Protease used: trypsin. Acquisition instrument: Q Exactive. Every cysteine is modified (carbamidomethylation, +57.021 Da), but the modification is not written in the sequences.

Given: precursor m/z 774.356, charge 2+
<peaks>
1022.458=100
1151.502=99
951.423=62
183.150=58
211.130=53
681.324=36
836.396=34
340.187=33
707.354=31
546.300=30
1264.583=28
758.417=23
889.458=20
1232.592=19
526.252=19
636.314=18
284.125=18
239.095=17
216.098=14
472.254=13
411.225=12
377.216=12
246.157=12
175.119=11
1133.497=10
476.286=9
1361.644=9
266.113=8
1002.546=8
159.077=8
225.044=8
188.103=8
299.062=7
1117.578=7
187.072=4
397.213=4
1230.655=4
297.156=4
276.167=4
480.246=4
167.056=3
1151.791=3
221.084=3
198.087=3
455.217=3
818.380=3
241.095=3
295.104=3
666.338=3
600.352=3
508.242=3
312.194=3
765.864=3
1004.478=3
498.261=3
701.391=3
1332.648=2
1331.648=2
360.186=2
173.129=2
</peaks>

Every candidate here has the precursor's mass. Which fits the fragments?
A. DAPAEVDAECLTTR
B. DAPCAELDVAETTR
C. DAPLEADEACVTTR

Best fit: C
Counting the matched b and y ions gives 8 for A, 8 for B and 17 for C.

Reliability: 99%
Matched peaks:
mz,ion
175.119,y1
276.167,y2
377.216,y3
476.286,y4
636.314,y5
707.354,y6
836.396,y7
951.423,y8
1022.458,y9
1151.502,y10
1264.583,y11
1361.644,y12
681.324,y12^2
187.072,b2
284.125,b3
397.213,b4
526.252,b5
360.186,y3-17
818.380,y7-18
1133.497,y10-18
266.113,b3-18
508.242,b5-18
159.077,a2
340.187,int PLE
411.225,int APLE
Probably co-isolated: NTVDDLMGTKPEAR/2 at m/z 773.88, with b2 216.098, y2 246.157, y4 472.254, y5 600.352, y6 701.391, y7 758.417, y8 889.458, y9 1002.546, y11 1232.592